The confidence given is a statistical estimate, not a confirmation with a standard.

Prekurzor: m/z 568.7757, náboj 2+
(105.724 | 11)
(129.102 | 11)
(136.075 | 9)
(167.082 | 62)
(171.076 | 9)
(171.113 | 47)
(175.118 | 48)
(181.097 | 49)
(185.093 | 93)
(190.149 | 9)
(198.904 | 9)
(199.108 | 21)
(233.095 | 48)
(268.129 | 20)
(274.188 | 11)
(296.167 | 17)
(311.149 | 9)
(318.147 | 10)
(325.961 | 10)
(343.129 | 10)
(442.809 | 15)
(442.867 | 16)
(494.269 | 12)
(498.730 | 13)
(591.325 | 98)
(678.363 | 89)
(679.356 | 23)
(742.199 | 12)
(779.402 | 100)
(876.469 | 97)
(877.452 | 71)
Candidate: EMPTSPGYVR
Confidence: 99%
Next best: none
Chemical formula: C49H77N13O16S
Calculated mass: 1135.5332 Da
Precursor mass error: +3.2 ppm
Matched intensity: 77%
Source protein: Cadherin-like beta-sandwich-like domain-containing protein (HMPREF9195_01544, A0AA87TEJ3)
Protein positions: 519-528
Labelled peaks: 136.075 -> imm Y, 167.082 -> internal SP-H2O, 171.113 -> internal PT-CO, 175.118 -> y1, 181.097 -> internal PT-H2O, 185.093 -> internal SP, 199.108 -> internal PT, 233.095 -> a2, 274.188 -> y2, 296.167 -> y5^2+, 318.147 -> internal PGY, 494.269 -> y4, 591.325 -> y5, 678.363 -> y6, 779.402 -> y7, 876.469 -> y8

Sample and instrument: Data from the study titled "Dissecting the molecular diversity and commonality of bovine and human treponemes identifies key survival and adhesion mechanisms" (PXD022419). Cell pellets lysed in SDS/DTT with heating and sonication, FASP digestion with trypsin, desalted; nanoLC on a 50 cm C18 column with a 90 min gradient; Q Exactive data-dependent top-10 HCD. Sample details: material: cell pellet. Protease for the digest: trypsin. The experiment used Q Exactive as its mass spectrometer.